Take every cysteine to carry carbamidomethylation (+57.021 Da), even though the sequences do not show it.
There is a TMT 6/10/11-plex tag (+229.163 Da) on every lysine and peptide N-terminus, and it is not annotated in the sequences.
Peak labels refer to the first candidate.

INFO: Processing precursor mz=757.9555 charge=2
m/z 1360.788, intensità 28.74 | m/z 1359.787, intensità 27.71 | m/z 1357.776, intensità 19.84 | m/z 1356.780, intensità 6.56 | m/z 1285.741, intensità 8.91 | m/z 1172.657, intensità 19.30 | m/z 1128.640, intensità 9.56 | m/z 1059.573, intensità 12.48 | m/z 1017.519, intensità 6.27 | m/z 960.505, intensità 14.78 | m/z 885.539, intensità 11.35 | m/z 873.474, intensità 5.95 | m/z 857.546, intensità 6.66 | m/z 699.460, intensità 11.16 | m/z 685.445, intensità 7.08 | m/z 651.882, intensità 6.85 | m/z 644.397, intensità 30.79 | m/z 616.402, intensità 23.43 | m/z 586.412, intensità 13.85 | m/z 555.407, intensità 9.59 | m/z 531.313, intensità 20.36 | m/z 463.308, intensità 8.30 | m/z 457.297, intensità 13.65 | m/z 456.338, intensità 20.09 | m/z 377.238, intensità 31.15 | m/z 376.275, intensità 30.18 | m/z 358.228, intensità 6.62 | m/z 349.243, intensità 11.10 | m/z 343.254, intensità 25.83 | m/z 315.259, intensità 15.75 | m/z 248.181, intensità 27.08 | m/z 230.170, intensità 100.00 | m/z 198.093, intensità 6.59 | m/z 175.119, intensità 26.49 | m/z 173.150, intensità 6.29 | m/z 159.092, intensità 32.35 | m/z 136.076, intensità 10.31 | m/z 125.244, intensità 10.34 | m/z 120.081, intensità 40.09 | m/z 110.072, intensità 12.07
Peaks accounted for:
ion	m/z
y1	175.119
y7	873.474
y8	960.505
y9	1059.573
y10	1172.657
b1	343.254
b2	456.338
b3	555.407
b5	699.460
b6	885.539
b8	1128.640
a1	315.259
a6	857.546
imm(W)	159.092
intact tag	230.170
Sequence: LLVSGWWGLVR (very high, 99%)
Modifications: only the fixed ones | Calculated monoisotopic mass: 1513.8972 Da | Precursor mass error: -0.5 ppm | Cleavages seen: 8 of 10 | Source protein: Delta(14)-sterol reductase TM7SF2 (TM7SF2, A0A8C5FKT4) | Residues whose order the peaks leave open: W7-G8, L9-V10

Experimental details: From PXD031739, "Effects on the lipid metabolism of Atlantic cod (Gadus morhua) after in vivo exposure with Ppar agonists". The sample was prepared from Gadus morhua. Experimental condition: material: liver. Proteins were digested with trypsin. Instrument: Q Exactive (fragmentation by HCD).